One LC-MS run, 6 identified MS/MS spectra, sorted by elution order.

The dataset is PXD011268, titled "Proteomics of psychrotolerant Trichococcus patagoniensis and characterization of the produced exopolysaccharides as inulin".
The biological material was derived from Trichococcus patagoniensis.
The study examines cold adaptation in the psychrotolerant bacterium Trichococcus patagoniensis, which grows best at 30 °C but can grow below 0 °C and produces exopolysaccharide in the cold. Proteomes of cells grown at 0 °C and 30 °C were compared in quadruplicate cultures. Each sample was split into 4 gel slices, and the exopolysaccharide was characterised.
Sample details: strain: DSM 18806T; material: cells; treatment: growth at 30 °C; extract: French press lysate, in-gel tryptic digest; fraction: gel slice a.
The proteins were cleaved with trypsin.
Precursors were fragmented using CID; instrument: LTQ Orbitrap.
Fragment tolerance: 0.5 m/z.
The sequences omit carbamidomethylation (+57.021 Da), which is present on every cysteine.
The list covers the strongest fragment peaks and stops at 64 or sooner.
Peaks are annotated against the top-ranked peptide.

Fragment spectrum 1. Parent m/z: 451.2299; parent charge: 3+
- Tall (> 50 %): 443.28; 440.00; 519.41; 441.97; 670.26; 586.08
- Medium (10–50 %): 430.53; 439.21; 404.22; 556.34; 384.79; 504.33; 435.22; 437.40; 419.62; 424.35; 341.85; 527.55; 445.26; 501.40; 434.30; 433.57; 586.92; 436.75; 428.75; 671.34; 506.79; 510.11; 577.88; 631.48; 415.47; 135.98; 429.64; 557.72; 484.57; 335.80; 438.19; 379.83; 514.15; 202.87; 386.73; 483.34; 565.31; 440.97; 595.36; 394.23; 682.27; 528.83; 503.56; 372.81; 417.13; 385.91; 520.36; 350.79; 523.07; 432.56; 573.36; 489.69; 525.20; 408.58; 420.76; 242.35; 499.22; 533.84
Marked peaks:
404.22 y3
519.41 y4
682.27 y5
341.85 y5(2+)
556.34 b5
670.26 b6
335.80 b6(2+)
417.13 b7(2+)
525.20 b9(2+)
135.98 immonium Y
520.36 y4 13C
671.34 b6 13C
Best candidate: RVEGNNYDTRK
Probability: 99%
Monoisotopic mass: 1350.6640 Da; Species: Trichococcus patagoniensis

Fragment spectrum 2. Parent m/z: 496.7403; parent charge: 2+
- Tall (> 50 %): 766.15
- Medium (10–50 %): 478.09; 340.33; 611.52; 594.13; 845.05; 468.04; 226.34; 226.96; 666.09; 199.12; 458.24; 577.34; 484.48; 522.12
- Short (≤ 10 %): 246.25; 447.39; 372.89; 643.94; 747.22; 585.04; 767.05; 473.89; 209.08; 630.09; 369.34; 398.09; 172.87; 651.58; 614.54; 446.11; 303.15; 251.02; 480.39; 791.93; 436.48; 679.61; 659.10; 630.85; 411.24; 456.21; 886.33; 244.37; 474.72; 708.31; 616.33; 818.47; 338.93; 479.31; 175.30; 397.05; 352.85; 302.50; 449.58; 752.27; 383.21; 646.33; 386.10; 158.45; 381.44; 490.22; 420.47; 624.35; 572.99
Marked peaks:
246.25 y2
522.12 y4
766.15 y6
226.96 b2
747.22 b6
209.08 b2-H2O
199.12 a2
767.05 y6 13C
Best candidate: LIDEM(+15.99)EAR
Probability: 90%
Monoisotopic mass: 991.4644 Da; Species: Trichococcus patagoniensis

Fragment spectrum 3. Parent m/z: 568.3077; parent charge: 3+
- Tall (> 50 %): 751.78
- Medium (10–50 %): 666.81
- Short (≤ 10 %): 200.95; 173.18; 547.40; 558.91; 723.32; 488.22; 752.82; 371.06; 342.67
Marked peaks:
666.81 y11(2+)
751.78 y13(2+)
200.95 b2
173.18 a2
Best candidate: TVGIIEDNKVDQIMK
Probability: 90%
Monoisotopic mass: 1701.8971 Da; Species: Trichococcus patagoniensis

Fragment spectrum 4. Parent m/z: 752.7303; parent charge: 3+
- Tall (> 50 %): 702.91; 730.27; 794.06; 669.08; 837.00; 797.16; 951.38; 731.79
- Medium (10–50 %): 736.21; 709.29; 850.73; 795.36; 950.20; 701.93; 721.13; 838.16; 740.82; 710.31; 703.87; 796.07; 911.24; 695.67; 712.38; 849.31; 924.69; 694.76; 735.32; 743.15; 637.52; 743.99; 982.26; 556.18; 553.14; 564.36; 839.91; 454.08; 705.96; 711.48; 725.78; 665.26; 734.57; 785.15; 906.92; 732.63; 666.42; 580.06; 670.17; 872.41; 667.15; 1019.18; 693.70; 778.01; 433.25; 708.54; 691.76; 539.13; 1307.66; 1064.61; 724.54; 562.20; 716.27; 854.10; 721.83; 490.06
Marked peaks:
665.26 y6
736.21 y7
849.31 y8
950.20 y9
637.52 y13(2+)
701.93 y14(2+)
730.27 y15(2+)
794.06 y17(2+)
850.73 y18(2+)
556.18 b5
669.08 b6
797.16 b8
854.10 b9
982.26 b10
796.07 b17(2+)
670.17 b6 13C
Best candidate: EAEIIIGAGQPGAVTIATNM(+15.99)AGR
Probability: 90%
Monoisotopic mass: 2255.1580 Da; Species: Trichococcus patagoniensis

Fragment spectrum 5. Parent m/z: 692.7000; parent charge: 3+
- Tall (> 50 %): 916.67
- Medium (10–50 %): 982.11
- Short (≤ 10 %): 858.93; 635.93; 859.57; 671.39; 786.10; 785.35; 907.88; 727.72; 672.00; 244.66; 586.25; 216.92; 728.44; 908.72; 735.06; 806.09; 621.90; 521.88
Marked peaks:
672.00 y6
786.10 y7
635.93 y11(2+)
671.39 y12(2+)
727.72 y13(2+)
785.35 y14(2+)
916.67 y16(2+)
982.11 y17(2+)
244.66 b2
735.06 b6
806.09 b7
859.57 b15(2+)
Best candidate: LMDFDLAVEKQNQANVLK
Probability: 99%
Monoisotopic mass: 2075.0721 Da; Species: Trichococcus patagoniensis

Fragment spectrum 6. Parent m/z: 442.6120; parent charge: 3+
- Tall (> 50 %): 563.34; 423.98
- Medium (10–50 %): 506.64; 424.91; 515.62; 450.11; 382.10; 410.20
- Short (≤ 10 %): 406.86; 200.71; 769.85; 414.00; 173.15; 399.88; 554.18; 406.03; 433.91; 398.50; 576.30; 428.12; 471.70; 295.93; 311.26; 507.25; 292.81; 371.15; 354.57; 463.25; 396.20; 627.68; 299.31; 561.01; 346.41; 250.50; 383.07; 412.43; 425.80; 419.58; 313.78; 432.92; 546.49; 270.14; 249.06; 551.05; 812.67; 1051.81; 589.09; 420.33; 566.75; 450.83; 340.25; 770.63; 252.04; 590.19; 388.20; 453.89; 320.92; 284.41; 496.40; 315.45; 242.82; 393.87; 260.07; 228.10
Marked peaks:
463.25 y8(2+)
506.64 y9(2+)
563.34 y10(2+)
173.15 a2
Best candidate: SIISEIPLLKGR
Probability: 85%
Could also be: something unlisted 15%
Monoisotopic mass: 1324.8078 Da; Species: Trichococcus patagoniensis